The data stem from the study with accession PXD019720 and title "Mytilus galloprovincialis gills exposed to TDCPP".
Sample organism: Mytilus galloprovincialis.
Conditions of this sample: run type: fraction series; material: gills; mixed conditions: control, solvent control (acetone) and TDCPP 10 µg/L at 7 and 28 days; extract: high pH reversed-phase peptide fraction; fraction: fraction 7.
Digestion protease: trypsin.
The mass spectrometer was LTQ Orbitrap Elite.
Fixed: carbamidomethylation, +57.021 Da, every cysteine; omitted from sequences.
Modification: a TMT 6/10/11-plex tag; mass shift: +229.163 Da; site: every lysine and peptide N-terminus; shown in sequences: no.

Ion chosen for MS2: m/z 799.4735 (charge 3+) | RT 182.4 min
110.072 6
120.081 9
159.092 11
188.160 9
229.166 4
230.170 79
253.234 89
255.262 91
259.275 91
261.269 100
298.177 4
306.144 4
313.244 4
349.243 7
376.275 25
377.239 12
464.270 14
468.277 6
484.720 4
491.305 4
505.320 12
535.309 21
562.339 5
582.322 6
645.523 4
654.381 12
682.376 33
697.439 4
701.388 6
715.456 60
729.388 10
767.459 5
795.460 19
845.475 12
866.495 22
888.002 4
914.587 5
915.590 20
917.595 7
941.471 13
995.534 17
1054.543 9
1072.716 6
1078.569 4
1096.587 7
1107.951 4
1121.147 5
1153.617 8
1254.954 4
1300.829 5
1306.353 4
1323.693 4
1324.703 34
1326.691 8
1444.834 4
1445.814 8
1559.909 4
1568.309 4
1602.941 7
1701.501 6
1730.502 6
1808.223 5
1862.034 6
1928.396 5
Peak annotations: 120.081 -> immonium F, 230.170 -> whole tag, 306.144 -> int(SAF), 349.243 -> a1, 376.275 -> y1, 377.239 -> b1, 464.270 -> b2, 505.320 -> y2, 535.309 -> b3, 654.381 -> a4, 682.376 -> b4, 697.439 -> y4-H2O, 715.456 -> y4, 795.460 -> b5, 866.495 -> b6, 995.534 -> b7, 1072.716 -> y5, 1078.569 -> b8-H2O, 1096.587 -> b8, 1300.829 -> y7, 1324.703 -> b10
First choice: FSAFLAETLDKPIEK
Est. probability: 99%
Alternative assignments: none in contention
Mods: only the fixed ones
Molecular formula: C104[13C]12H185N20[15N]3O30
Calculated mass: 2395.3971 Da
Bond coverage: 12 of 14
Probably mixed in: THNFPDIVVWNPWADK (3+), giving 468.277 -> b2, 491.305 -> y2, 562.339 -> y3, 582.322 -> b3, 729.388 -> b4, 845.475 -> y5, 941.471 -> b6, 1153.617 -> b8